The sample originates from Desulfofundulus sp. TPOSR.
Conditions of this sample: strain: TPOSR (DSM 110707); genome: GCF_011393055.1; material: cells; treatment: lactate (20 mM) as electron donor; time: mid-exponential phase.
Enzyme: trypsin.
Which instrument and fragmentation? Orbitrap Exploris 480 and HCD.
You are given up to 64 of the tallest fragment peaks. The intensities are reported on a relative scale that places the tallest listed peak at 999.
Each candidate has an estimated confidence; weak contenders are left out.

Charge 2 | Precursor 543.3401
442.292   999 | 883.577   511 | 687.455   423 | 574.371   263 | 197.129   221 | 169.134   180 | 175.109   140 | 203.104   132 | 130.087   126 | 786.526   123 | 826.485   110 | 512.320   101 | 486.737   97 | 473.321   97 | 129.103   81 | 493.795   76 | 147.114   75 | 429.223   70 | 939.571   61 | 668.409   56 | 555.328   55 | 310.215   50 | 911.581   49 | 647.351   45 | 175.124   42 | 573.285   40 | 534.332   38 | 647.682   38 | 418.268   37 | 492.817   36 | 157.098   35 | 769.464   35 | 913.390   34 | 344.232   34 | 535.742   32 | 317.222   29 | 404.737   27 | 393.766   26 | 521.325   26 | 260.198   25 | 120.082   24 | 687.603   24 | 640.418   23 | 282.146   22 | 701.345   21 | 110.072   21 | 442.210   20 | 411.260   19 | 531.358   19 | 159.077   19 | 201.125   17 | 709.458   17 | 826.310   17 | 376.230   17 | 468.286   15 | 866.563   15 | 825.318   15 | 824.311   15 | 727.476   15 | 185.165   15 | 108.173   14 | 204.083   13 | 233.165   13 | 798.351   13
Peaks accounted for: nothing assigned
Rank 1: not identified